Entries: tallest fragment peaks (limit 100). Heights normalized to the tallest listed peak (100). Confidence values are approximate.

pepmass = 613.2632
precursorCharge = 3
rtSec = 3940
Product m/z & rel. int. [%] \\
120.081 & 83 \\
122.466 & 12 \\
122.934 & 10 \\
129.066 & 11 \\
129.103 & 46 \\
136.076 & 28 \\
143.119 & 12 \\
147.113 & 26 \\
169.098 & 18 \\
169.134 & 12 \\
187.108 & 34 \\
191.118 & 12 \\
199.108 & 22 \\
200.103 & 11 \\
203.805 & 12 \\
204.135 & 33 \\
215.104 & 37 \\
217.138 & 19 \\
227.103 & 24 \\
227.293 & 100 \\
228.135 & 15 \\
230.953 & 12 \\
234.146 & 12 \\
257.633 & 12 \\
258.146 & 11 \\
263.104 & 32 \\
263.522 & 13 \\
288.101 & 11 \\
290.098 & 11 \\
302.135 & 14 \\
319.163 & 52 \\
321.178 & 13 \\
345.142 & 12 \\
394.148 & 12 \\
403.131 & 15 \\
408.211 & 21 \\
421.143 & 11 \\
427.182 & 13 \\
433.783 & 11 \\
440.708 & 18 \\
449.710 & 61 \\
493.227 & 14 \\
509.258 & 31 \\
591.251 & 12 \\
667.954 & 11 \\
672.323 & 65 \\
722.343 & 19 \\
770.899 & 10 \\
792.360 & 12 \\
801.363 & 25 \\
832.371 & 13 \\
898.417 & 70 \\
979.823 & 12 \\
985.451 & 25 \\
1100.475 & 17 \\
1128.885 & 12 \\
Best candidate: VDSSMAFDSPEYTSSSK
Certainty: very strong
Molecular formula: C77H116N18O32S
Bond coverage: 13 of 16
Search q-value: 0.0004
Stretches of unproven order: V1-D2, S4-A6
Matched peaks: 147.11 = y1 +K; 234.15 = y2 +S; 321.18 = y3 +S; 408.21 = y4 +S; 509.26 = y5 +T; 672.32 = y6 +Y; 801.36 = y7 +E; 898.42 = y8 +P; 449.71 = y8(2+); 985.45 = y9 +S; 493.23 = y9(2+); 1100.48 = y10 +D; 215.10 = b2 +VD; 302.14 = b3 +S; 591.25 = b6 +SMA; 129.10 = y1-H2O; 440.71 = y8-H2O(2+); 187.11 = a2; 199.11 = int PE-CO; 227.10 = int PE; 263.10 = int FD; 290.10 = int DSS; 421.14 = int DSSM; 120.08 = immonium F; 136.08 = immonium Y

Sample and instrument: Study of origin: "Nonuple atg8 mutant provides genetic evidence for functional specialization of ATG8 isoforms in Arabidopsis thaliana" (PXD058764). The material is from Arabidopsis thaliana. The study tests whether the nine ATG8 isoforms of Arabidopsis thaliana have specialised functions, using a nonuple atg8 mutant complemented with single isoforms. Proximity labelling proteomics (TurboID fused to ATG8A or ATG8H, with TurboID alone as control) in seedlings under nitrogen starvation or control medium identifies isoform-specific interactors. Experimental condition: strain: Col-0; material: seedlings, 7-day-old; extract: streptavidin pull-down of biotinylated proteins, on-bead trypsin digest. Peptides were produced with trypsin as the protease. Setup: Orbitrap Exploris 480, HCD.